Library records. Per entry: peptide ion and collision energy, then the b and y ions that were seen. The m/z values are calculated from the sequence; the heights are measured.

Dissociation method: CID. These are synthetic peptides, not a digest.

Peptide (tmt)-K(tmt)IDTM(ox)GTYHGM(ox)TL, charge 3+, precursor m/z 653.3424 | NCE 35
408.2732 50 b3^2
560.8254 10 b6^2
574.2654 10 y5
587.4281 15 b1
611.3493 100 b7^2
692.8810 20 b8^2
761.4104 40 b9^2
789.9211 15 b10^2

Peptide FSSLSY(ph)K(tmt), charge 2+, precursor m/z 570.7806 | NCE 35
235.1077 4 b2
322.1397 5 b3
376.2757 23 y1
410.2144 25 y4^2
435.2238 9 b4
453.7304 55 y5^2
497.2464 10 y6^2
522.2559 8 b5
619.3054 37 y2
706.3374 100 y3
765.2855 4 b6
819.4215 13 y4
906.4535 8 y5
993.4855 2 y6

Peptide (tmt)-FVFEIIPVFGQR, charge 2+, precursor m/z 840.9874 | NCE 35
360.1990 3 y3
377.2386 62 b1
476.3070 51 b2
507.2674 7 y4
529.8033 4 y9^2
606.3358 2 y5
623.3754 28 b3
703.3886 94 y6
752.4180 92 b4
816.4727 36 y7
865.5021 96 b5
929.5567 61 y8
978.5862 98 b6
1058.5994 48 y9
1075.6389 3 b7
1174.7074 11 b8
1205.6677 100 y10
1304.7361 61 y11
1321.7758 4 b9
1378.7972 1 b10
1506.8558 5 b11

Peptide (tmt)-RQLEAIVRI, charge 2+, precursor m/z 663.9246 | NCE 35
378.7319 2 b4^2
386.2713 11 b1
387.2714 3 y3
414.2505 5 b5^2
470.7925 10 b6^2
500.3555 6 y4
514.3299 19 b2
520.3267 13 b7^2
571.3926 31 y5
598.3773 100 b8^2
627.4139 6 b3
700.4352 2 y6
756.4565 29 b4
813.5193 5 y7
827.4937 3 b5
940.5778 6 b6
941.5778 18 y8
1039.6461 10 b7

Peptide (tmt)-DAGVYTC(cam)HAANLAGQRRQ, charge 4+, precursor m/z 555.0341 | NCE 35
230.1430 2 y3^2
345.1971 4 b1
407.8902 28 y11^3
416.2343 2 b2
461.2337 15 y12^3
471.7650 3 y8^2
473.2557 17 b3
494.9163 20 y13^3
507.2836 45 y9^2
542.8021 67 y10^2
567.2660 9 b8^2
572.3242 50 b4
582.2935 1 y15^3
602.7845 16 b9^2
611.3316 100 y11^2
624.9797 3 y17^3
638.3031 2 b10^2
638.9863 2 b16^3
644.3587 1 y5
691.3469 63 y12^2
695.3246 11 b11^2
735.3875 24 b5
741.8708 44 y13^2
751.8666 9 b12^2
787.3851 2 b13^2
815.8959 2 b14^2
823.4024 13 y14^2
836.4351 10 b6
996.4658 10 b7

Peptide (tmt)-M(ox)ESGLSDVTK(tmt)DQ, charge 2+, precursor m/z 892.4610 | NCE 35
377.2056 2 b1
506.2482 4 b2
593.2802 2 b3
619.3613 4 y3
650.3017 2 b4
704.3619 1 y11^2
720.4089 9 y4
761.9130 8 b10^2
763.3857 5 b5
819.4774 100 y5
850.4178 3 b6
934.5043 5 y6
965.4447 19 b7
1021.5363 10 y7
1064.5132 4 b8
1134.6204 3 y8
1165.5608 2 b9
1191.6418 7 y9
1278.6738 13 y10
1407.7164 7 y11

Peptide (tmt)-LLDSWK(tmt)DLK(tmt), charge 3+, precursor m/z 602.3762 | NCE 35
343.2543 9 b1
376.2757 9 y1
456.3383 6 b2
481.3260 5 y4^2
489.3598 42 y2
571.3653 58 b3
574.3656 5 y5^2
617.8817 100 y6^2
658.8843 68 b7^2
675.3951 12 y7^2
715.4264 6 b8^2
731.9371 26 y8^2
844.4766 1 b5